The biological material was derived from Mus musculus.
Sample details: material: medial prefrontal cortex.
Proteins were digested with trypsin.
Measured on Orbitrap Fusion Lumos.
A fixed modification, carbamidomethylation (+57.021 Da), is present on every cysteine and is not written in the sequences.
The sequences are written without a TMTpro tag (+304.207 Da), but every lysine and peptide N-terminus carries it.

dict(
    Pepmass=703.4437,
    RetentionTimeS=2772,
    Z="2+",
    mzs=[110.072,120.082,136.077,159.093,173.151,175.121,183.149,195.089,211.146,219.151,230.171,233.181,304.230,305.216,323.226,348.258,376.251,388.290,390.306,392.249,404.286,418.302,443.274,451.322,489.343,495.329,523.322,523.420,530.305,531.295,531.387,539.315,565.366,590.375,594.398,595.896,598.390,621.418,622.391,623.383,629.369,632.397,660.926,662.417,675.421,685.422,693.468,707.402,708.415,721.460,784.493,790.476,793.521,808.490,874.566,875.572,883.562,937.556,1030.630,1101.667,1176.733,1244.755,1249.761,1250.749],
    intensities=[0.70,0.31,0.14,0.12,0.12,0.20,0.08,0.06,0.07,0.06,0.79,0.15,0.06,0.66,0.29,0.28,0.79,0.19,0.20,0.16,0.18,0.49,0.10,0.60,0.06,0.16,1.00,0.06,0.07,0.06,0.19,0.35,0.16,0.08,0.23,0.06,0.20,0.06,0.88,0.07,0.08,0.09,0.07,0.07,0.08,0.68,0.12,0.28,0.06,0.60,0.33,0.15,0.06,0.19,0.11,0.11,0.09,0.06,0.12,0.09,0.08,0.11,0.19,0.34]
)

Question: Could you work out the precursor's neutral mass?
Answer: A neutral mass of 1404.873 Da follows from (m/z − 1.00728) × 2.

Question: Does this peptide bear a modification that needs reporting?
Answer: Negative.

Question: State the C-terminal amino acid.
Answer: The residue is lysine (K).

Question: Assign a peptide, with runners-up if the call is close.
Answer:
#1 AFVVSFK: 99%

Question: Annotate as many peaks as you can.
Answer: 120.082: F immonium; 305.216: intact tag; 348.258: a1; 376.251: b1; 451.322: y1; 495.329: a2; 523.322: b2; 594.398: a3; 598.390: y2; 622.391: b3; 685.422: y3; 693.468: a4; 721.460: b4; 784.493: y4; 790.476: b5-H2O; 808.490: b5; 883.562: y5; 937.556: b6-H2O; 1030.630: y6